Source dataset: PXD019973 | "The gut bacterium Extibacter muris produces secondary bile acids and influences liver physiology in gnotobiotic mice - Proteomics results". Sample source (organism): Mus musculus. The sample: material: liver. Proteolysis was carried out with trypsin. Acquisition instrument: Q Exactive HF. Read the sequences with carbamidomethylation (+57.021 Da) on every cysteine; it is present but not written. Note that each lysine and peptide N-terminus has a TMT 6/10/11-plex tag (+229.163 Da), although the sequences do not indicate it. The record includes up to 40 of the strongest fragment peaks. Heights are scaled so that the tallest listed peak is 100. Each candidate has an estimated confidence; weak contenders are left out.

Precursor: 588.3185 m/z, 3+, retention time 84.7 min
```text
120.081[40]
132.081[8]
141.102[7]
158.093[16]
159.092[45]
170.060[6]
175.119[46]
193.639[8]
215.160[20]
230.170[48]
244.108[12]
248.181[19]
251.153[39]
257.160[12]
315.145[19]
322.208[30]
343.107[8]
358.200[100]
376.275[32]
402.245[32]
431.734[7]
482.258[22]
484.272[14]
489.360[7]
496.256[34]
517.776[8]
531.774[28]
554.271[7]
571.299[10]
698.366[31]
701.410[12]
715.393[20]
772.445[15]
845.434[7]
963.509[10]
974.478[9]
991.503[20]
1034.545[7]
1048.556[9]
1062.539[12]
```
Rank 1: RDVDFEAIWGAVR
Confidence: high
PTMs: only the fixed ones
Elemental formula: C77[13C]4H124N21[15N]O22
Monoisotopic mass: 1761.9365 Da
Error: -1.6 ppm
Explained intensity: 79%
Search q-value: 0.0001
Stretches of unproven order: V3-D4, I8-W9, G10-V12
Peak annotations:
```text
120.081[40] (F immonium)
132.081[8] (?)
141.102[7] (?)
158.093[16] (y1-NH3)
159.092[45] (W immonium)
170.060[6] (?)
175.119[46] (y1)
193.639[8] (b1++)
215.160[20] (?)
230.170[48] (cleaved tag)
244.108[12] (int(WG))
248.181[19] (?)
251.153[39] (b2++)
257.160[12] (y2-NH3)
315.145[19] (int(WGA))
322.208[30] (?)
343.107[8] (?)
358.200[100] (b4++)
376.275[32] (?)
402.245[32] (y4)
431.734[7] (b5++)
482.258[22] (?)
484.272[14] (b2-NH3)
489.360[7] (?)
496.256[34] (b6++)
517.776[8] (?)
531.774[28] (b7++)
554.271[7] (?)
571.299[10] (y5-NH3)
698.366[31] (b4-NH3)
701.410[12] (y6)
715.393[20] (b4)
772.445[15] (y7)
845.434[7] (b5-NH3)
963.509[10] (a6)
974.478[9] (b6-NH3)
991.503[20] (b6)
1034.545[7] (a7)
1048.556[9] (y9)
1062.539[12] (b7)
```